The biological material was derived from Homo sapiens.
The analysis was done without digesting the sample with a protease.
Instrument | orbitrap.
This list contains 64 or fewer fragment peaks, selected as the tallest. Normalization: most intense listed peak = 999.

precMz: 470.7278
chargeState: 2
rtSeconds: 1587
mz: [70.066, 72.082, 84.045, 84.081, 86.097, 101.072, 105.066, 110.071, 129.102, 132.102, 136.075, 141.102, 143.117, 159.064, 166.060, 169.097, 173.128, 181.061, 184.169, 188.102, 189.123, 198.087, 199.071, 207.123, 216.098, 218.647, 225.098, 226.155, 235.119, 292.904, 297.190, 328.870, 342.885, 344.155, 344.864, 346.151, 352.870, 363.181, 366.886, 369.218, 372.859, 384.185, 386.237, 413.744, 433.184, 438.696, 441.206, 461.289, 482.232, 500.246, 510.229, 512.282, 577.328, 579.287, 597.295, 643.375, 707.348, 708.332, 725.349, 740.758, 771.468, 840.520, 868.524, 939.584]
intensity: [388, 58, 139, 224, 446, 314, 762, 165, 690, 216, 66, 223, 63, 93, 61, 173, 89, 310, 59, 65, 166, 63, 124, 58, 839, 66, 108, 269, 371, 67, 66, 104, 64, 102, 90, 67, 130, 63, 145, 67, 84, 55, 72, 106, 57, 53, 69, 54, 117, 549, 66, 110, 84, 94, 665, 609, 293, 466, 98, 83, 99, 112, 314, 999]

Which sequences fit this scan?
SQQPHSSGL, 0.99

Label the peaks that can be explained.
132.102 y1, 189.123 y2, 363.181 y4, 500.246 y5, 597.295 y6, 725.349 y7, 216.098 b2, 344.155 b3, 441.206 b4, 482.232 y5-18, 579.287 y6-18, 707.348 y7-18, 708.332 y7-17, 198.087 b2-18, 199.071 b2-17, 188.102 a2, 70.066 immonium P, 84.045 immonium Q-17, 86.097 immonium L/I, 101.072 immonium Q, 110.071 immonium H

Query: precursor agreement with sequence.
Using the theoretical m/z of 470.7278, one obtains an error of 0.0 ppm.

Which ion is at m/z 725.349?
The ion y7 accounts for m/z 725.349: the last 7 residues (QPHSSGL), charge 1+.

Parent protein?
Centrosomal protein of 68 kDa (CEP68, Q76N32), residues 167 to 175.